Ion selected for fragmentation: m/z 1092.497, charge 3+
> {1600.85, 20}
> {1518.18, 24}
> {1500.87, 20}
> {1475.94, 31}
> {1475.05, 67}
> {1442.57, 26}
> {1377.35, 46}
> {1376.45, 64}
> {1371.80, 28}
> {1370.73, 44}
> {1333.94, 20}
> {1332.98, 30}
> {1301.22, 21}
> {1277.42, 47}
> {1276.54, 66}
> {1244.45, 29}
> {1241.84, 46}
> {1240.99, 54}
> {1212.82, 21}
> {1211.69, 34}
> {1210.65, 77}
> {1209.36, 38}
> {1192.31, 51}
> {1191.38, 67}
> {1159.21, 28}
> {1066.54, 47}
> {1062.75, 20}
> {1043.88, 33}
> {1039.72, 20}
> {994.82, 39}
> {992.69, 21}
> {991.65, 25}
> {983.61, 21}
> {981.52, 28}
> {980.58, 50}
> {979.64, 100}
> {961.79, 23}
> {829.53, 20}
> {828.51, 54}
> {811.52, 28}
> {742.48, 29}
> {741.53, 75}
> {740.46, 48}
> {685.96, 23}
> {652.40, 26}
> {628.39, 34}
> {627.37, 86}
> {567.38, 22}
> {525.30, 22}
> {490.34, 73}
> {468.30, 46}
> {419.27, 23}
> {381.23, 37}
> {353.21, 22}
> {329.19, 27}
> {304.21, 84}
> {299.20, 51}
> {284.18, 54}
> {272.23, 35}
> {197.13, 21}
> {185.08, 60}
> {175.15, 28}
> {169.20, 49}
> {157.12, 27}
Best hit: GSPSPVSLAVSSESATM[+15.9949]ATEC[+57.0215]GSSPAALHADER (99%)
Mods: oxidation on M17 and carbamidomethylation on C21
Formula: C132H215N39O54S2
Theoretical neutral mass: 3274.4718 Da
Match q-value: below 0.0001
Source protein: Uncharacterized protein (TGME49_239400, A0A125YXW8)
Residues: 80-112
Marked peaks: 157.12 (y1-H2O), 175.15 (y1), 304.21 (y2), 329.19 (b4), 419.27 (y3), 490.34 (y4), 525.30 (b6), 627.37 (y5), 628.39 (y5 13C), 685.96 (y13^2+), 740.46 (y6), 811.52 (y7), 979.64 (y9), 980.58 (y9 13C), 1039.72 (y20^2+), 1066.54 (y10), 1191.38 (y23^2+), 1210.65 (y12), 1211.69 (y12 13C), 1240.99 (y24^2+), 1276.54 (y25^2+), 1332.98 (y26^2+), 1370.73 (y13), 1371.80 (y13 13C), 1376.45 (y27^2+), 1518.18 (y30^2+), 1600.85 (y15)

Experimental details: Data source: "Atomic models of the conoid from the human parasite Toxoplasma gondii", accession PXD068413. The biological source of the sample is Toxoplasma gondii. Digestion protease: trypsin. MS used: Orbitrap Eclipse. The fragment scans are low resolution (about ±0.5 m/z).